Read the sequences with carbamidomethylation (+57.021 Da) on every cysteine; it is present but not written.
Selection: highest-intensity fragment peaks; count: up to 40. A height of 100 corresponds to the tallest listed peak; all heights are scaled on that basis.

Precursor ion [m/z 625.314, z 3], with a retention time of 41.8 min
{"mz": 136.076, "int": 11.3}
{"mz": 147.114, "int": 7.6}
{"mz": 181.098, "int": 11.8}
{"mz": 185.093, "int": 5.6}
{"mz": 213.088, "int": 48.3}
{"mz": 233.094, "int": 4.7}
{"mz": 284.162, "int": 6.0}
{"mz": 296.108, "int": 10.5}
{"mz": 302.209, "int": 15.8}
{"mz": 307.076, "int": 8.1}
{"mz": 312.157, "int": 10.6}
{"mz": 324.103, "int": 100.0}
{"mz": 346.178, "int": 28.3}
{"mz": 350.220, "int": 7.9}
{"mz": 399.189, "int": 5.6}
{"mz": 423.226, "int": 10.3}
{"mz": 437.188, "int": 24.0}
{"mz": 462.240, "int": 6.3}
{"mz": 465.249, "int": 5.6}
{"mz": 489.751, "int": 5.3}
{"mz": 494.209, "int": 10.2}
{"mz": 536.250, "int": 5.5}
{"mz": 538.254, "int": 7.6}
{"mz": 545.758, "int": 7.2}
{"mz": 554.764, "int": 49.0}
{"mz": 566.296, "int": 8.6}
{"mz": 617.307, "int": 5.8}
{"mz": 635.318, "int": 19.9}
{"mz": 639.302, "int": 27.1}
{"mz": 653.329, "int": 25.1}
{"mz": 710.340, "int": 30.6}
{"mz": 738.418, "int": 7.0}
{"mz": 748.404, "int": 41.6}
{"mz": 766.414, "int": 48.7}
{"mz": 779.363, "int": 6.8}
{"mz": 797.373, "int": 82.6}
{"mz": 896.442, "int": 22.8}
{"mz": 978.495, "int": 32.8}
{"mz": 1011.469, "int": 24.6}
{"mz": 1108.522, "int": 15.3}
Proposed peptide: VLHDTSLPDVSATDFEK
Confidence: 0.99
Mods: none
Formula: C82H128N20O30
Monoisotopic mass: 1872.9105 Da
Explained intensity: 69%
Bond coverage: 13 of 16
Observed mass: 1872.920 Da
Residues whose order the peaks leave open: V1-H3, F15-E16
Fragment assignments:
{"mz": 136.076, "int": 11.3} (n/a)
{"mz": 147.114, "int": 7.6} (y1)
{"mz": 181.098, "int": 11.8} (n/a)
{"mz": 185.093, "int": 5.6} (internal PD-28)
{"mz": 213.088, "int": 48.3} (internal PD)
{"mz": 233.094, "int": 4.7} (n/a)
{"mz": 284.162, "int": 6.0} (n/a)
{"mz": 296.108, "int": 10.5} (n/a)
{"mz": 302.209, "int": 15.8} (n/a)
{"mz": 307.076, "int": 8.1} (n/a)
{"mz": 312.157, "int": 10.6} (internal PDV)
{"mz": 324.103, "int": 100.0} (n/a)
{"mz": 346.178, "int": 28.3} (n/a)
{"mz": 350.220, "int": 7.9} (b3)
{"mz": 399.189, "int": 5.6} (y7^2)
{"mz": 423.226, "int": 10.3} (y3)
{"mz": 437.188, "int": 24.0} (n/a)
{"mz": 462.240, "int": 6.3} (n/a)
{"mz": 465.249, "int": 5.6} (b4)
{"mz": 489.751, "int": 5.3} (b9^2)
{"mz": 494.209, "int": 10.2} (n/a)
{"mz": 536.250, "int": 5.5} (n/a)
{"mz": 538.254, "int": 7.6} (y4)
{"mz": 545.758, "int": 7.2} (y10-18^2)
{"mz": 554.764, "int": 49.0} (y10^2)
{"mz": 566.296, "int": 8.6} (b5)
{"mz": 617.307, "int": 5.8} (n/a)
{"mz": 635.318, "int": 19.9} (b6-18)
{"mz": 639.302, "int": 27.1} (y5)
{"mz": 653.329, "int": 25.1} (b6)
{"mz": 710.340, "int": 30.6} (y6)
{"mz": 738.418, "int": 7.0} (a7)
{"mz": 748.404, "int": 41.6} (b7-18)
{"mz": 766.414, "int": 48.7} (b7)
{"mz": 779.363, "int": 6.8} (y7-18)
{"mz": 797.373, "int": 82.6} (y7)
{"mz": 896.442, "int": 22.8} (y8)
{"mz": 978.495, "int": 32.8} (b9)
{"mz": 1011.469, "int": 24.6} (y9)
{"mz": 1108.522, "int": 15.3} (y10)

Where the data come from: The biological source of the sample is Homo sapiens. Conditions of this sample: clinical group: histologically normal; time: adult; material: liver; extract: basic reversed-phase peptide fractionation; method: basic reversed-phase fractionation, LTQ Orbitrap Velos; fraction: 05. The fragmentation method was HCD.